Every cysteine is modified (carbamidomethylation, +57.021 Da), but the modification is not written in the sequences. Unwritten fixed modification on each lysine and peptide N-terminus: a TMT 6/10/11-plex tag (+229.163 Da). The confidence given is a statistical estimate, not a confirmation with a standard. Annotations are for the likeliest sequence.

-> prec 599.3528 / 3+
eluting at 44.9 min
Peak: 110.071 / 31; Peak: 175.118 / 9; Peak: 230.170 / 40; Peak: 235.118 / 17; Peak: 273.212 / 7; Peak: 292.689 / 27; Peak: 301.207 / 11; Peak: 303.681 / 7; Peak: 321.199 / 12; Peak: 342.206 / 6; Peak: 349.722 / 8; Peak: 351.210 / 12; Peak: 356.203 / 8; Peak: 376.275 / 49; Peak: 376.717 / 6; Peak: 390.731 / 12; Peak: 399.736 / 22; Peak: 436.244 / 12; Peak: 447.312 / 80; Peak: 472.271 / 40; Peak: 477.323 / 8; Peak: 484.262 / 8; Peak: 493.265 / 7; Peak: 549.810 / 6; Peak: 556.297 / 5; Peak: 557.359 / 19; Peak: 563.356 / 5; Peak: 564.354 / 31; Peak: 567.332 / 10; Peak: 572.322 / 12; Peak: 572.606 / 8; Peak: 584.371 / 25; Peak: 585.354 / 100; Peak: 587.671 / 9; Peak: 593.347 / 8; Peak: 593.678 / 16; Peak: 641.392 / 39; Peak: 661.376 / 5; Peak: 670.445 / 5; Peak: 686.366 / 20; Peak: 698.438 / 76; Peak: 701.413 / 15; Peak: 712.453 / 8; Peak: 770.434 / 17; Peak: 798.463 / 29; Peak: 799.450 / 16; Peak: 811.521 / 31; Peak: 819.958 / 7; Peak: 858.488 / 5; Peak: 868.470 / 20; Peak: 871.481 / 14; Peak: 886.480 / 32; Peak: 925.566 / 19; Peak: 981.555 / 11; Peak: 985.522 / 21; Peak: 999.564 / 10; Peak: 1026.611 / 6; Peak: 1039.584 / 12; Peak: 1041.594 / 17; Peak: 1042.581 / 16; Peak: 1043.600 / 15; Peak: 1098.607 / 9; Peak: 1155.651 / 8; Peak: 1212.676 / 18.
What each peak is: 376.275 (y1 +K), 447.312 (y2 +A), 584.371 (y3 +H), 292.689 (y3(2+)), 641.392 (y4 +G), 321.199 (y4(2+)), 770.434 (y5 +E), 871.481 (y6 +T), 436.244 (y6(2+)), 985.522 (y7 +N), 493.265 (y7(2+)), 1098.607 (y8 +L), 549.810 (y8(2+)), 301.207 (b1 +A), 472.271 (b3 +GN), 585.354 (b4 +I), 698.438 (b5 +L), 811.521 (b6 +L), 925.566 (b7 +N), 1026.611 (b8 +T), 1155.651 (b9 +E), 1212.676 (b10 +G), 376.717 (y5-H2O(2+)), 484.262 (y7-H2O(2+)), 273.212 (a1), 557.359 (a4), 670.445 (a5), 593.347 (parent-H2O(3+)), 593.678 (parent-NH3(3+)), 110.071 (H immonium), 230.170 (whole tag)
Suggested sequence: AGNILLNTEGHAK
Match confidence: 0.99
Also possible: none in contention
Chemical formula: C73[13C]8H136N20[15N]2O23 | Mass error: +0.4 ppm | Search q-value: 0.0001
Probably mixed in: GAVDGGLSIPHSTK, charge 3, m/z 599.68; its peaks: 477.323 (y2), 564.354 (y3), 572.322 (b4), 686.366 (b6), 701.413 (y4), 798.463 (y5), 799.450 (b7), 886.480 (b8), 999.564 (b9)

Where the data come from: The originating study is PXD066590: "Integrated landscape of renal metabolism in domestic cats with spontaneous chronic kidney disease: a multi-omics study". The biological source of the sample is Felis catus. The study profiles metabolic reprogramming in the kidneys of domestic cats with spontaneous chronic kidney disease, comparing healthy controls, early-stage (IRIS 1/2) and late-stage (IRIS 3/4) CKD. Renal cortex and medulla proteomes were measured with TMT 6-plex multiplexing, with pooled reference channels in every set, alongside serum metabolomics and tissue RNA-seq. Sample details: material: kidney medulla. The enzyme used for digestion was trypsin. Instrument = Orbitrap Fusion Lumos.